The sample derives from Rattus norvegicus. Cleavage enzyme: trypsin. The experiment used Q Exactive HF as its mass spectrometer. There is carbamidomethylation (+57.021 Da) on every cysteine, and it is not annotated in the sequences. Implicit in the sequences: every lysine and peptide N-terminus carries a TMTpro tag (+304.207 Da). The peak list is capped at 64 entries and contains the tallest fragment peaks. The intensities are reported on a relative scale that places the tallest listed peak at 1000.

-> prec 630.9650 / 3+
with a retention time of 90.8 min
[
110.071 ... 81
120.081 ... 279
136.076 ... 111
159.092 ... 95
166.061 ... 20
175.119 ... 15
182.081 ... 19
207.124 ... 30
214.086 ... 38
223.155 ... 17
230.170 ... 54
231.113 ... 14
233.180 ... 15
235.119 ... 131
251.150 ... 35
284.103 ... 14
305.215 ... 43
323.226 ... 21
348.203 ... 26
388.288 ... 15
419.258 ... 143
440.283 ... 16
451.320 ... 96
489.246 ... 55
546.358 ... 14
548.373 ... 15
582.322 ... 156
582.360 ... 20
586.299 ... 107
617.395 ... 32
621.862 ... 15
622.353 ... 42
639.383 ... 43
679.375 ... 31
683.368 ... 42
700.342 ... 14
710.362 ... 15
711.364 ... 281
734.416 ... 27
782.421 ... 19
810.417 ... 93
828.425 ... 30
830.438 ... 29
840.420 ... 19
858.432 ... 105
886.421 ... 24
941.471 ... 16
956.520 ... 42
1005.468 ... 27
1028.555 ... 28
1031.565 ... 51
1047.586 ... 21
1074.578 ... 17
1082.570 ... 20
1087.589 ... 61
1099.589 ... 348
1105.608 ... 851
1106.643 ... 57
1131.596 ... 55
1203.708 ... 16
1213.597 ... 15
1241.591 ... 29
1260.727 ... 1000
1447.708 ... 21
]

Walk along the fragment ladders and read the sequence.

At charge 3+, a precursor m/z of 630.9650 gives a neutral mass of 1889.873 Da.

In the y series, reading runs from the C-terminus and begins at water plus a proton (19.018):
y1 182.081: +163.063 = Y
y? 489.246: +307.165 = a stretch that the mass alone does not identify
y? 586.299: +97.053 = P
y? 700.342: +114.043 = N
y? 886.421: +186.079 = W
Last y ion to MH+: 1004.46 = a stretch that the mass alone does not identify

b series, N-terminal residue first, counted from a proton (1.007):
b1 419.258: +418.251 = N with the terminal +304.21
b2 582.322: +163.064 = Y
b3 711.364: +129.042 = E
b4 858.432: +147.068 = F
b5 1005.468: +147.036 = M(+15.99)

Reading, N- to C-terminus: NYEFM[Oxidation]WNP[307.165]Y (unresolved stretches are given as masses).

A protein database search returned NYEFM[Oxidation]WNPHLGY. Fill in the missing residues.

HLG accounts for the 307.165 gap (calc. 307.164).
Peptide mass: 1889.873 Da (calculated).

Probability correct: 99%
Peak identities:
- 110.071: imm H
- 120.081: imm F
- 136.076: imm Y
- 159.092: imm W
- 182.081: y(1)
- 305.215: whole tag
- 348.203: internal PHL
- 419.258: b(1)
- 489.246: y(4)
- 582.322: b(2)
- 586.299: y(5)
- 683.368: a(3)
- 700.342: y(6)
- 711.364: b(3)
- 830.438: a(4)
- 840.420: b(4)-H2O
- 858.432: b(4)
- 886.421: y(7)
- 941.471: b(5)-CH4SO
- 1005.468: b(5)
- 1241.591: b(7)-CH4SO